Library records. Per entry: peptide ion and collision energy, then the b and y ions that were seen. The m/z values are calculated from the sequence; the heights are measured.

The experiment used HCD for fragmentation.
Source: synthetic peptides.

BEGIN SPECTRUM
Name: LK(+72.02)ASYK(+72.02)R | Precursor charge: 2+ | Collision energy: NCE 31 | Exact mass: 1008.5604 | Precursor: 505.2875
(175.12,107) y1
(314.21,228) b2
(348.69,1) y5++
(375.24,25) y2
(385.24,60) b3
(448.75,85) y6++
(538.30,59) y3
(625.33,227) y4
(635.34,11) b5
(696.37,999) y5
(896.48,128) y6
END SPECTRUM

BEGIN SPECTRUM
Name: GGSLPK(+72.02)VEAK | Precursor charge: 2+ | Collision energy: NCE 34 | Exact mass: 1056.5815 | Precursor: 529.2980
(115.05,10) b2
(147.11,43) y1
(202.08,177) b3
(218.15,74) y2
(315.17,15) b4
(347.19,30) y3
(372.22,234) y6++
(428.76,27) y7++
(446.26,85) y4
(646.38,62) y5
(743.43,999) y6
(856.51,29) y7
(943.55,9) y8
END SPECTRUM

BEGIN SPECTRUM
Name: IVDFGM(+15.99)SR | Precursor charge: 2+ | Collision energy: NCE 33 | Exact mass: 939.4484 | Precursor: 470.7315
(175.12,309) y1
(213.16,268) b2
(262.15,74) y2
(328.19,102) b3
(409.19,16) y3
(466.21,198) y4
(613.28,424) y5
(728.30,999) y6
(827.37,296) y7
END SPECTRUM

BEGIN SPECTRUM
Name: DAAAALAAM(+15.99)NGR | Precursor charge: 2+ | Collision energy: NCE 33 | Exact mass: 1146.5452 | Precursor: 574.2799
(175.12,64) y1
(187.07,678) b2
(232.14,40) y2
(258.11,999) b3
(318.15,29) y6++
(329.15,604) b4
(346.18,72) y3
(374.69,42) y7++
(400.18,425) b5
(410.21,11) y8++
(493.22,151) y4
(513.27,94) b6
(564.26,493) y5
(584.30,37) b7
(635.29,950) y6
(655.34,10) b8
(748.38,647) y7
(802.38,20) b9
(819.41,569) y8
(890.45,301) y9
(961.49,66) y10
END SPECTRUM

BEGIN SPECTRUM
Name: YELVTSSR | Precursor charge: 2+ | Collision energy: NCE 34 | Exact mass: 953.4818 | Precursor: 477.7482
(175.12,648) y1
(262.15,46) y2
(293.11,794) b2
(349.18,58) y3
(406.20,100) b3
(450.23,646) y4
(549.30,755) y5
(662.38,999) y6
(791.43,324) y7
END SPECTRUM